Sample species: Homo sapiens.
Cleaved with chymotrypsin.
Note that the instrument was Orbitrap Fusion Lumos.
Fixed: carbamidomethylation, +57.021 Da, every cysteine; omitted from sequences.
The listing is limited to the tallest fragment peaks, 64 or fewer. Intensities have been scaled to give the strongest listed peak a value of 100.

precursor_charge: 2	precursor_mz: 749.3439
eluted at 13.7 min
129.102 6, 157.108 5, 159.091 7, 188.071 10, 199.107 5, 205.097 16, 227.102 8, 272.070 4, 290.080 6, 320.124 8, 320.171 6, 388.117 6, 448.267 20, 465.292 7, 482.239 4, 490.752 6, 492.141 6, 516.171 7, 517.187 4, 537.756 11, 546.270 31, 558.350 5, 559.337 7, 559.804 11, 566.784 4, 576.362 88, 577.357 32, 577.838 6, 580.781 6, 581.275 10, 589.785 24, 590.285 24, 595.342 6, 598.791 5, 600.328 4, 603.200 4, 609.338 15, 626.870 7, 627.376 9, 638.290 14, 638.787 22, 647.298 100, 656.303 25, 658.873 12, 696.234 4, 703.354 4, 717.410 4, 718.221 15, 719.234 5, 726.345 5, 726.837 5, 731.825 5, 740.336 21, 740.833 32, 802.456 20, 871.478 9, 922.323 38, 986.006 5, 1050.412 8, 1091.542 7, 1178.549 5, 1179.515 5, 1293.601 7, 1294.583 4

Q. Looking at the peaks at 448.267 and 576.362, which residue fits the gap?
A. A residue mass of 128.095, that of lysine (K), matches the observed gap of 128.095.

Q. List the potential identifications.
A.
* RYKKPECQ[+0.9840]SDW (confidence 99%)

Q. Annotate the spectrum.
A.
- W immonium, 159.091
- internal-PE-CO, 199.107
- y1, 205.097
- internal-PE, 227.102
- internal-EC-H2O, 272.070
- internal-EC, 290.080
- y2, 320.124
- b2, 320.171
- b3, 448.267
- internal-CQ[+0.9840]SD, 492.141
- b8-NH3^2, 537.756
- b8^2, 546.270
- b4-H2O, 558.350
- b4-NH3, 559.337
- b4, 576.362
- b9-H2O^2, 580.781
- b9-NH3^2, 581.275
- b9^2, 589.785
- b9^2 13C, 590.285
- b10-H2O^2, 638.290
- b10-NH3^2, 638.787
- b10^2, 647.298
- y5, 696.234
- precursor-H2O^2, 740.336
- precursor-NH3^2, 740.833
- b6, 802.456
- y7, 922.323
- y8, 1050.412